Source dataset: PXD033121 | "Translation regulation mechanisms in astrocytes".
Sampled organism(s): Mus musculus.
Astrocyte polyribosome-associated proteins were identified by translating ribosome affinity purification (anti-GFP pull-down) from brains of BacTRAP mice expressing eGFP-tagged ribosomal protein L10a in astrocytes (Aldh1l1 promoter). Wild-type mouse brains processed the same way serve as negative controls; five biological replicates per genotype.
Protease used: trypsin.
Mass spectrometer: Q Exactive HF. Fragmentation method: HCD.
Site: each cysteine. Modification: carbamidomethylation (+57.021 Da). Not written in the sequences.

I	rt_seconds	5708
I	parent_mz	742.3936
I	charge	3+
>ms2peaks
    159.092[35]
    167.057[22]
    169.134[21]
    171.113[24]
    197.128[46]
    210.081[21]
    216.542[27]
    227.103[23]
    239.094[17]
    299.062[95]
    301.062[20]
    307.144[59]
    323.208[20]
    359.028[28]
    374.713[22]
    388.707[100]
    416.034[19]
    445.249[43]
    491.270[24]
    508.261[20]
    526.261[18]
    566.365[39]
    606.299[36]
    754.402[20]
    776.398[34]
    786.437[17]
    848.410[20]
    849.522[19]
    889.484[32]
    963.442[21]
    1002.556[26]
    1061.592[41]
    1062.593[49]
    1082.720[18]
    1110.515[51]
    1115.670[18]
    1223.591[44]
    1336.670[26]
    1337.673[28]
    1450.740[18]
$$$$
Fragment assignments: 169.134 = a2, 171.113 = int. GL, 197.128 = b2, 307.144 = y2, 388.707 = b8++, 445.249 = b9++, 491.270 = y4, 508.261 = b6-H2O, 526.261 = b6, 606.299 = y5, 776.398 = b8, 848.410 = y7, 889.484 = b9, 963.442 = y8, 1002.556 = b10, 1110.515 = y9, 1115.670 = b11, 1223.591 = y10, 1336.670 = y11, 1337.673 = y11 isotope
Call: (+26.02)-LGANSGLHIIIFDEIDAICK
Estimated confidence: 0.65
Alternatives: none